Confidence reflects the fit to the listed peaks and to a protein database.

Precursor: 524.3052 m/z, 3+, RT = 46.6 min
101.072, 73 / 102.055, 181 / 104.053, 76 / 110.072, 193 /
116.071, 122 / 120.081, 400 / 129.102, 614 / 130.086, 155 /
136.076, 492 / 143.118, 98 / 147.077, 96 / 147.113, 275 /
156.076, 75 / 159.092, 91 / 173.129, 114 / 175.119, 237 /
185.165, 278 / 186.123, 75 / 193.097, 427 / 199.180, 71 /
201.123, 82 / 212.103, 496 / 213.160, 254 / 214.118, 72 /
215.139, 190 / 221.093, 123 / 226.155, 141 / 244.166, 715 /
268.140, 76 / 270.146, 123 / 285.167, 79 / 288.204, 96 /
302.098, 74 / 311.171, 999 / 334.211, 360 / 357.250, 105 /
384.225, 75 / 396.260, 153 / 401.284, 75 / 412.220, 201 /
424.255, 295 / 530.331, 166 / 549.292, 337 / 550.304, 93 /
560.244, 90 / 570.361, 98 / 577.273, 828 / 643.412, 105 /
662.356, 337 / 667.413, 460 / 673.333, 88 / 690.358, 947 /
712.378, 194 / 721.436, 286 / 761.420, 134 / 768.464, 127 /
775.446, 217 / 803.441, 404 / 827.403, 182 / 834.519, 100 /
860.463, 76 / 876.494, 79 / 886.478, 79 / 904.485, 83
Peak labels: y1 +K = 147.113, y2 +P = 244.166, y3 +I = 357.250, y5 +NV = 570.361, y6 +P = 667.413, y6^2+ = 334.211, y7 +T = 768.464, b2 +QR = 285.167, b4 +YE = 577.273, b5 +L = 690.358, b6 +L = 803.441, b7 +T = 904.485, y1-18 = 129.102, y1-17 = 130.086, y2-18 = 226.155, b2-17 = 268.140, b4-17 = 560.244, b5-17 = 673.333, b7-18 = 886.478, b9-18^2+ = 549.292, a1 = 101.072, a6 = 775.446, a7 = 876.494, VI-28 internal = 185.165, NV-28 internal = 186.123, PN internal = 212.103, VI internal = 213.160, NV internal = 214.118, LT internal = 215.139, PNV internal = 311.171, TPNV internal = 412.220, PNVI internal = 424.255, imm. E = 102.055, imm. Y = 136.076
Candidates, best first: {"QRYELLTPNVIPK": "99%"}
Modified residues: none | Mass error: +3.7 ppm | Bond coverage: 9 of 12 | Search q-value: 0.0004 | Precursor neutral mass: 1569.894 Da

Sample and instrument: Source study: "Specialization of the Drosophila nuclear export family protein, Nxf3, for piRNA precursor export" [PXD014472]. Taxonomy: Drosophila melanogaster. Recorded for this sample: strain: w1118; material: ovary; genotype: wild type (control); time: 3-5 days old; treatment: Nxf3 immunoprecipitation; extract: anti-Nxf3 immunoprecipitate, on-bead trypsin digest. The peptides result from digestion with trypsin. How were the spectra acquired? On Q Exactive HF, using HCD.